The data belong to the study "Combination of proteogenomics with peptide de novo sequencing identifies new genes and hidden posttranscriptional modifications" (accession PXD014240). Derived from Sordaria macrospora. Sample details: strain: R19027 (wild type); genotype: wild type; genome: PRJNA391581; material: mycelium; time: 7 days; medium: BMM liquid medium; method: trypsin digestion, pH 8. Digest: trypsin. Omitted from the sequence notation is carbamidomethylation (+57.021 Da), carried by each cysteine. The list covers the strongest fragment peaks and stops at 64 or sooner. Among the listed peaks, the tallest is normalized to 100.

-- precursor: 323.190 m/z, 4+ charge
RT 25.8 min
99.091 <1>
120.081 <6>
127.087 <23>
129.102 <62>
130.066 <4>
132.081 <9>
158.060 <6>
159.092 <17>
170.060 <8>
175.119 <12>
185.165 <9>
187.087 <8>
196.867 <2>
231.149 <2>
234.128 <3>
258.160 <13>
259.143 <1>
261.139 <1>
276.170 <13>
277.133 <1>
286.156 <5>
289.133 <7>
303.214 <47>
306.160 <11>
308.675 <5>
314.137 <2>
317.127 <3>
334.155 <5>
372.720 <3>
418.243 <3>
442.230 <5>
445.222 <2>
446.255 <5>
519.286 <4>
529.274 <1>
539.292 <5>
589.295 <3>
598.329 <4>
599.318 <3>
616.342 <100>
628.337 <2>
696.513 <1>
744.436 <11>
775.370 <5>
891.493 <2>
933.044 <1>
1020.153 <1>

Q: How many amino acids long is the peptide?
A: 10 residues in total.

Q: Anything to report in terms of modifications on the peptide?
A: No modification to report.

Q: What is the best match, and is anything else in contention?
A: IVWFKPTDKR
Confidence: very strong
Competing matches: none found

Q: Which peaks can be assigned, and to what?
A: 175.12: y1; 303.21: y2; 418.24: y3; 519.29: y4; 616.34: y5; 308.68: y5²⁺; 744.44: y6; 372.72: y6²⁺; 891.49: y7; 446.26: y7²⁺; 539.29: y8²⁺; 598.33: y5-H2O; 599.32: y5-NH3; 185.17: a2; 258.16: int(VW-CO); 276.17: int(FK); 286.16: int(VW); 306.16: int(WF-CO); 314.14: int(PTD); 334.16: int(WF); 442.23: int(KPTD); 120.08: imm F; 159.09: imm W

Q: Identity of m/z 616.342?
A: Assignment for m/z 616.342: y5, i.e. the last 5 residues (PTDKR), charge 1+.

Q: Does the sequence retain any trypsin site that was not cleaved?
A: 1, C-terminal to K9.

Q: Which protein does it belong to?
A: RNB domain-containing protein (SMACR_07544, A0A8S8ZWR5), residues 628 to 637.